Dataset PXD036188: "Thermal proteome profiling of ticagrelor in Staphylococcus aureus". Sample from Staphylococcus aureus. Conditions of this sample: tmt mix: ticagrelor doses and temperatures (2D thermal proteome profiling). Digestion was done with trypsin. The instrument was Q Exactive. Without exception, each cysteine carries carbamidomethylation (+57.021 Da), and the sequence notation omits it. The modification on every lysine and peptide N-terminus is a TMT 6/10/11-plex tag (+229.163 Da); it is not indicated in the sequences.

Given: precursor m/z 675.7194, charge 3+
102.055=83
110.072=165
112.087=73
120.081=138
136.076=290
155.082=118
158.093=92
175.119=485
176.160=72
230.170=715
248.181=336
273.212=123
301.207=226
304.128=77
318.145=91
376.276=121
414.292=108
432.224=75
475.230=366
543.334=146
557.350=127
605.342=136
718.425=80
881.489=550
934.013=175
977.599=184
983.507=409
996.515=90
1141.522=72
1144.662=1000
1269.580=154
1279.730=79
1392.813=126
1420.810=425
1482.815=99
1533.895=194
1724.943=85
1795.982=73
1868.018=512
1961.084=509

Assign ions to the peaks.
175.119 [y(1) +R] | 605.342 [y(5)] | 718.425 [y(6) +I] | 881.489 [y(7) +Y] | 996.515 [y(8) +D] | 1482.815 [y(10) +KE] | 1724.943 [y(12) +LE] | 301.207 [b(1) +A] | 414.292 [b(2) +L] | 543.334 [b(3) +E] | 1144.662 [b(6) +KED] | 1420.810 [b(8) +YI] | 1533.895 [b(9) +L] | 158.093 [y(1)-NH3] | 475.230 [y(4)-NH3] | 273.212 [a(1)] | 1392.813 [a(8)] | 155.082 [int. PG] | 318.145 [int. PGY] | 102.055 [imm(E)] | 112.087 [imm(R-NH3)] | 136.076 [imm(Y)] | 230.170 [whole tag]

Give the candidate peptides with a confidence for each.
ALEKEDYILPGYR, probability 0.99

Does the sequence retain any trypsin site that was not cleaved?
It contains 1, located after K4.

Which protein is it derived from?
Pyruvate dehydrogenase E1 component subunit alpha (pdhA, P60089), residues 93 to 105.

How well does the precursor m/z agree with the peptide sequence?
From the calculated m/z, 675.7189, an error of +0.8 ppm follows.